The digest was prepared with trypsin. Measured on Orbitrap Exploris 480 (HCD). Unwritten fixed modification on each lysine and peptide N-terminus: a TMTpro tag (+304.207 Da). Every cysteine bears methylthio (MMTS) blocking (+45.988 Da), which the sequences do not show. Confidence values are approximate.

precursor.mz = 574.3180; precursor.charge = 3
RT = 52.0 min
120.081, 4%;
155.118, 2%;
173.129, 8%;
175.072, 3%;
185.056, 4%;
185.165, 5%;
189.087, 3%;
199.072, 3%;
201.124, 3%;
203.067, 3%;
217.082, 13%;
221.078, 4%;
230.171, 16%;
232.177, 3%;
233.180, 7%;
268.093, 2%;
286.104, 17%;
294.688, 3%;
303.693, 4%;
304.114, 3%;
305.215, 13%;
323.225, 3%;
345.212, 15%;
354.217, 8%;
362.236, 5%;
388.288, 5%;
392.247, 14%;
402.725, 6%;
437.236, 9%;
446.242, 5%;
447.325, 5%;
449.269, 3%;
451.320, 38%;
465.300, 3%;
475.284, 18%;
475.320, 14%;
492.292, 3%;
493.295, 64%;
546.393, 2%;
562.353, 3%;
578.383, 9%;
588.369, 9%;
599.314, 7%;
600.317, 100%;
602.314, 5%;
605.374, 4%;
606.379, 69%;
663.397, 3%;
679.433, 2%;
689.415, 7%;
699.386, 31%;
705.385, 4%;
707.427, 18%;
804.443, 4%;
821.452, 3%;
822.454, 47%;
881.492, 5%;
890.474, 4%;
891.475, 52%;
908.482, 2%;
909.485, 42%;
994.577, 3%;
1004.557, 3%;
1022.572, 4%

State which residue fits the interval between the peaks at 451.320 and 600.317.
Between the peaks lies a gap of 148.997, matching cysteine (C) with methylthio (MMTS) blocking, for which the residue mass is 148.997.

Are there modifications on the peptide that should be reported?
Nope.

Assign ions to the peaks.
173.129 internal-SL-28; 175.072 internal-DS-28; 185.056 internal-DS-18; 189.087 internal-TD-28; 199.072 internal-TD-18; 201.124 internal-SL; 203.067 internal-DS; 217.082 internal-TD; 286.104 internal-TDS-18; 304.114 internal-TDS; 305.215 cleaved tag; 392.247 b1; 451.320 y1; 465.300 a2; 475.284 b2-18; 493.295 b2; 578.383 a3; 588.369 b3-18; 600.317 y2; 606.379 b3; 679.433 a4; 689.415 b4-18; 699.386 y3; 707.427 b4; 804.443 b5-18; 822.454 b5; 881.492 y5-18; 891.475 b6-18; 909.485 b6; 994.577 a7; 1004.557 b7-18; 1022.572 b7

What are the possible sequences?
STLTDSLVCK - very high

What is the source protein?
Elongation factor 2 (EEF2, P13639), residues 33 to 42.